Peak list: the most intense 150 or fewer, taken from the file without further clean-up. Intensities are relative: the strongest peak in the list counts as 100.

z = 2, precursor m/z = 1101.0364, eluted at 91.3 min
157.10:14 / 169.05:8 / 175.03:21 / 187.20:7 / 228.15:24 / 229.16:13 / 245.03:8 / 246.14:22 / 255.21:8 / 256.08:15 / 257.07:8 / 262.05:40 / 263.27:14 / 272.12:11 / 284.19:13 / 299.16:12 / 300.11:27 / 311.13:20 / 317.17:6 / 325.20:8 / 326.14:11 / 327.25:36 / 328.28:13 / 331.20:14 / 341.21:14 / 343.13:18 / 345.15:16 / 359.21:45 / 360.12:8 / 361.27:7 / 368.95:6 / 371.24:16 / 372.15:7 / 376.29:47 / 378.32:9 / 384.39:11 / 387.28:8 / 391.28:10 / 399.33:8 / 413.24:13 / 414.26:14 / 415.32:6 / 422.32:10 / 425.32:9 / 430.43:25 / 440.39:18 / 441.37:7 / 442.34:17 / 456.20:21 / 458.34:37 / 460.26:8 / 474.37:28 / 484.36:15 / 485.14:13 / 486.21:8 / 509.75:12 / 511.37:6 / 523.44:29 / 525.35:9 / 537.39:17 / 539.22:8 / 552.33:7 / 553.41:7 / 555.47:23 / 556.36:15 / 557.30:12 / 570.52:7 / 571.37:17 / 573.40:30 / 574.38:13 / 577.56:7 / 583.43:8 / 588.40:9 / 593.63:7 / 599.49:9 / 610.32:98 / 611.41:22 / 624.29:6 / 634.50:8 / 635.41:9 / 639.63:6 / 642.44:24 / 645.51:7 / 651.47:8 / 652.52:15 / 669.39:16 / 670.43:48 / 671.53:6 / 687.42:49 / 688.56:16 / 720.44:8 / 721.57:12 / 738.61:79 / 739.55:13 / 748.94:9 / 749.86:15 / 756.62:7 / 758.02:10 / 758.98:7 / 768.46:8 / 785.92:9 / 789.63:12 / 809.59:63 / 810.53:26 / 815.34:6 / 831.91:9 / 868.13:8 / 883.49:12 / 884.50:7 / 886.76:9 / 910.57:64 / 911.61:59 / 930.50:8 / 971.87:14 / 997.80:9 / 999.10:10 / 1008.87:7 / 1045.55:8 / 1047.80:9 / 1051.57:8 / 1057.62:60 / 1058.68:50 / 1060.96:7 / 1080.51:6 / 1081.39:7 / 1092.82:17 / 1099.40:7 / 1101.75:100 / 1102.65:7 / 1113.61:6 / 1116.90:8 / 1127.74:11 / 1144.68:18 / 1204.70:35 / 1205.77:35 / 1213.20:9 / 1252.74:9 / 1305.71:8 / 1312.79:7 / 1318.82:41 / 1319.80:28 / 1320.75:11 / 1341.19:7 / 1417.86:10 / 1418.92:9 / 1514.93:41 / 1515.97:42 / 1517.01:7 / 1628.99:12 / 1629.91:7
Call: VSSALDNPVNFFTAQSFNSR (very high)
Calculated mass: 2200.0549 Da; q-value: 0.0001; Residues the ladder does not order: S3-A4, N18-R20
Fragment assignments:
187.20: b(2)
327.25: b(4)-H2O
345.15: b(4)
376.29: y(3)
430.43: a(5)
440.39: b(5)-H2O
458.34: b(5)
523.44: y(4)
555.47: b(6)-H2O
573.40: b(6)
574.38: b(6)+i
610.32: y(5)
611.41: y(5)+i
669.39: b(7)-H2O
670.43: b(7)-NH3
671.53: b(7)-NH3+i
687.42: b(7)
688.56: b(7)+i
720.44: y(6)-H2O
738.61: y(6)
739.55: y(6)+i
756.62: a(8)
758.02: y(13)^2
809.59: y(7)
810.53: y(7)+i
883.49: b(9)
884.50: b(9)+i
910.57: y(8)
1051.57: y(19)^2
1057.62: y(9)
1058.68: y(9)+i
1127.74: b(11)-NH3
1144.68: b(11)
1204.70: y(10)
1318.82: y(11)
1319.80: y(11)+i
1417.86: y(12)
1418.92: y(12)+i
1514.93: y(13)
1515.97: y(13)+i
1628.99: y(14)
1629.91: y(14)+i

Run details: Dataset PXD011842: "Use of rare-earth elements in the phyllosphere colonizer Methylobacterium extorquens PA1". The sample derives from Methylorubrum extorquens PA1. Conditions of this sample: strain: PA1; material: bacterial cells. Protein cleavage by trypsin. MS2 spectra: HCD, acquired on Orbitrap Fusion. Fragments were measured at unit resolution, so match them within 0.5 m/z.